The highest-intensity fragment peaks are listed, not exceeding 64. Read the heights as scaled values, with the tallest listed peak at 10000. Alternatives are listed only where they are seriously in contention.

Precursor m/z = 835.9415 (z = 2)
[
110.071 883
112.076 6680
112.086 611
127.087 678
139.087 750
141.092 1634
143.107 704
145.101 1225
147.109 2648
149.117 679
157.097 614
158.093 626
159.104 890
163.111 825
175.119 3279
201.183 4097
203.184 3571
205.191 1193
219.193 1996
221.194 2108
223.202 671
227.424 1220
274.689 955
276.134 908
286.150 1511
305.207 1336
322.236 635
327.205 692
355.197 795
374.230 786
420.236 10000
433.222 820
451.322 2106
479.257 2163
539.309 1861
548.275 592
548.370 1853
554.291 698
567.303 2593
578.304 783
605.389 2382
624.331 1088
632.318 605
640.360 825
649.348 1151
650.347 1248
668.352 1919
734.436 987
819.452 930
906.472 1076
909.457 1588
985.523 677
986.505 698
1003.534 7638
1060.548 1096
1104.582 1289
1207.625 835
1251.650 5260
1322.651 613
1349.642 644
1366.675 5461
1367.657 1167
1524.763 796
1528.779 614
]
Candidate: (+304.21)-DFTPSGIAGAFQR
Est. probability: 99%
Mods: an iTRAQ 8-plex tag on the N-terminus
Formula: C68[13C]7H115N20[15N]O22
Calculated monoisotopic mass: 1669.8731 Da
Backbone bonds with an ion: 9 of 12
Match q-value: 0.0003
Residues the ladder does not order: G9-Q12
What each peak is:
  112.09 imm(R-NH3)
  158.09 y1-NH3
  175.12 y1
  276.13 int FQ
  286.15 y2-NH3
  355.20 int PSGI
  420.24 b1
  433.22 y3-NH3
  539.31 a2
  567.30 b2
  578.30 y5
  632.32 y6-NH3
  640.36 a3
  649.35 y6
  650.35 b3-H2O
  668.35 b3
  819.45 y8
  906.47 y9
  909.46 b6
  985.52 y10-H2O
  986.51 y10-NH3
  1003.53 y10
  1104.58 y11
  1251.65 y12

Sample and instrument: The biological material was derived from Capra hircus. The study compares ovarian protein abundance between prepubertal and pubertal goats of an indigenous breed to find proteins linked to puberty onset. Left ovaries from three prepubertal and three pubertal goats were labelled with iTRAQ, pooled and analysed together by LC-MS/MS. Digestion enzyme: trypsin. Source instrument: Q Exactive HF.